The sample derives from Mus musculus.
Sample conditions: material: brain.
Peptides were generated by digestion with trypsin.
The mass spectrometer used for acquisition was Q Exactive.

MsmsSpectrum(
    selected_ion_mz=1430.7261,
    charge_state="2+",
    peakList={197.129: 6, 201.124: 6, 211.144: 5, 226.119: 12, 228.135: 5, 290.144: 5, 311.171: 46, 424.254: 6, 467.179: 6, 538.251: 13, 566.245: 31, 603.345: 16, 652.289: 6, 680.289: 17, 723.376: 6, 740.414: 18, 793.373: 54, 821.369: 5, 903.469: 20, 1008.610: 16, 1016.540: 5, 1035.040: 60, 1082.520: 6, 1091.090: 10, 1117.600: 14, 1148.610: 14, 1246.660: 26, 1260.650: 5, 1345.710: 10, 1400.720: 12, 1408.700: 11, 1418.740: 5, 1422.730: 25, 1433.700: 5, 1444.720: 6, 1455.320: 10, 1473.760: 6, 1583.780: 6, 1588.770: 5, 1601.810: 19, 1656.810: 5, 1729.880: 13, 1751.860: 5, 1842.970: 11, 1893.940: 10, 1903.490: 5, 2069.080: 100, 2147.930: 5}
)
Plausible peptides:
* [-17.0265]-QEEPVNIPQLQQQVETLYHSLLDR [high, 99%]
Modified residues: cyclisation to pyroglutamate on the N-terminus | Formula: C126H198N34O42 | Precursor error: -0.9 ppm | Intensity explained: 55% | Bonds covered: 16 of 23 | Source protein: Spectrin alpha chain, erythrocytic 1 (Spta1, P08032) | Protein positions: 1045-1068 | Protein's organism: Mus musculus | Neutral mass: 2859.438 Da | Residues the ladder does not order: Q1-P4, P8-Q9, S20-L22, D23-R24
Peaks accounted for:
- 197.129: PV internal
- 201.124: SL internal
- 211.144: IP internal
- 226.119: PQ internal
- 228.135: NI internal
- 290.144: y2
- 311.171: PVN internal
- 424.254: PVNI internal
- 467.179: b4
- 538.251: a5
- 566.245: b5
- 603.345: y5
- 652.289: a6
- 680.289: b6
- 723.376: y6-NH3
- 740.414: y6
- 793.373: b7
- 903.469: y7
- 1016.540: y8
- 1091.090: y18^2+
- 1117.600: y9
- 1246.660: y10
- 1345.710: y11
- 1473.760: y12
- 1601.810: y13
- 1729.880: y14
- 1842.970: y15